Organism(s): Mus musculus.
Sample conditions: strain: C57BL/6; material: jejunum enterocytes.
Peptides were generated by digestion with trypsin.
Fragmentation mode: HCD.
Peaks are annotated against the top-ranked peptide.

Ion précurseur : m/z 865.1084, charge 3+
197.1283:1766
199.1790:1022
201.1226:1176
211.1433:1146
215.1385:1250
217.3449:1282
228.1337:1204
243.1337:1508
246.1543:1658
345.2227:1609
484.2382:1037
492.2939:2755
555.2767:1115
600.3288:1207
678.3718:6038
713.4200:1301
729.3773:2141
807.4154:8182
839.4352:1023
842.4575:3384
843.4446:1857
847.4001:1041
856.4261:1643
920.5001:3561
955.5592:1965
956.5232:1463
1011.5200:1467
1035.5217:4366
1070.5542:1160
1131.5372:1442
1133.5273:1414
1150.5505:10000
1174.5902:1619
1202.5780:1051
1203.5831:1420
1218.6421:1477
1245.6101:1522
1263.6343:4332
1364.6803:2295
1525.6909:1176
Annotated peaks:
y9 1150.5505
y6 807.4154
y5 678.3718
y8 1035.5217
y10 1263.6343
y7 920.5001
b7 842.4575
y4 492.2939
y11 1364.6803
b6 729.3773
b8 955.5592
y2 246.1543
b19²⁺ 1174.5902
y3 345.2227
y10-H2O 1245.6101
b2 243.1337
y9-NH3 1133.5273
a2 215.1385
int(LN) 228.1337
Interpretation: IEKETQILNC[Carbamidomethyl]TLDDIEWFVAR (prob. 90%)
Mods: carbamidomethylation on C10; Calculated mass: 2592.2894 Da; Error: +5.4 ppm; Intensity explained: 69%; Bond coverage: 14 of 20; Species: Mus musculus; Observed mass: 2592.303 Da; Residues the ladder does not order: I1-E2, K3-Q6, N9-C10, A20-R21